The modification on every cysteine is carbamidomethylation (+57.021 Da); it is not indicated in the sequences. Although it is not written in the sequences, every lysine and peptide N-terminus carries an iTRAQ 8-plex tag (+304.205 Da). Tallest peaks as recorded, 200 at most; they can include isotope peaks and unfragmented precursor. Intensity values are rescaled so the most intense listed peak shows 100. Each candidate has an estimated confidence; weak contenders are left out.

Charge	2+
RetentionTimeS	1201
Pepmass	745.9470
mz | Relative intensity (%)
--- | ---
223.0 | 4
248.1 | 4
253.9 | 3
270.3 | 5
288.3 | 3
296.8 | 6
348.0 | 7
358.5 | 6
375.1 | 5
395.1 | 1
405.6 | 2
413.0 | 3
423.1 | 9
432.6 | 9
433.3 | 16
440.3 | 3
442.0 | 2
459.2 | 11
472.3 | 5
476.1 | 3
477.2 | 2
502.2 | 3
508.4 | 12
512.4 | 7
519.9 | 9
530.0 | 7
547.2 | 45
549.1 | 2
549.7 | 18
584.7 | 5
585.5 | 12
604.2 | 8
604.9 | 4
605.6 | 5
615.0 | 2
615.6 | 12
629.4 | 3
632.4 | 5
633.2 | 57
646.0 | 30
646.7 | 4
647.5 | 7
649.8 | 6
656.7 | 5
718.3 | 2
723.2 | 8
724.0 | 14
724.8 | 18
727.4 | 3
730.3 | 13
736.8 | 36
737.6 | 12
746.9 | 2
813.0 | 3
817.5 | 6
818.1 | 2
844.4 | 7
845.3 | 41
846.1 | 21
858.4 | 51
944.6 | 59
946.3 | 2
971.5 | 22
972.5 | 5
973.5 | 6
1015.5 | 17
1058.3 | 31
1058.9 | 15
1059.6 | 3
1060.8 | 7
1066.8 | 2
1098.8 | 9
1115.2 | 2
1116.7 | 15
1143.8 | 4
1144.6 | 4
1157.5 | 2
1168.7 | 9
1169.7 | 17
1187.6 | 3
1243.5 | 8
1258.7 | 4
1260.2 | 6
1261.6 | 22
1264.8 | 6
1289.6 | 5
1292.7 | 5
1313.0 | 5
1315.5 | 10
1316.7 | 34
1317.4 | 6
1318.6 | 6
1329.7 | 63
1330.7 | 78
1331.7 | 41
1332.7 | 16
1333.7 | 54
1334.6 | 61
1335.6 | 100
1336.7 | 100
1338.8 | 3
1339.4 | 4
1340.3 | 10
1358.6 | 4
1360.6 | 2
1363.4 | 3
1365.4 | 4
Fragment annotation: y3 +AER (375.1) | y4 +T (476.1) | y5 +A (547.2) | y6 +V (646.0) | y8 +LV (858.4) | y9 +L (971.5) | y10 +S (1058.3) | b1 +Q (433.3) | b2 +S (519.9) | b3 +L (633.2) | b5 +LV (845.3) | b6 +V (944.6) | b7 +A (1015.5) | b8 +T (1116.7) | b9 +A (1187.6) | b10 +E (1316.7) | y4-NH3 (459.2) | y7-H2O (727.4) | b2-H2O (502.2) | b9-H2O (1169.7) | a4 (718.3) | parent-H2O^2+ (736.8) | y9 isotope (972.5)
Leading candidate: QSLLVVATAER (99%)
Calculated mass: 1489.8771 Da
Error: +1.6 ppm
Matched intensity: 34%
Source protein: mRNA export factor GLE2 (GLE2, P40066)
Protein positions: 176-186
Taxon: Saccharomyces cerevisiae
Precursor neutral mass: 1489.879 Da
Order not shown by the fragments: L4-V5

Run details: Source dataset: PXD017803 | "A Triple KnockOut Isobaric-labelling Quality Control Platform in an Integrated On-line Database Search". The sample comes from Saccharomyces cerevisiae. The study presents a quality control platform for isobaric-tag (TMTpro) quantification built on a Triple Knock-Out yeast digest standard, in which knockout channels reveal ratio compression from ion interference. Labelled standard digests are acquired with different acquisition methods to compare interference and instrument performance. Digestion was done with trypsin. Fragmentation = CID. Fragment tolerance: 0.5 m/z.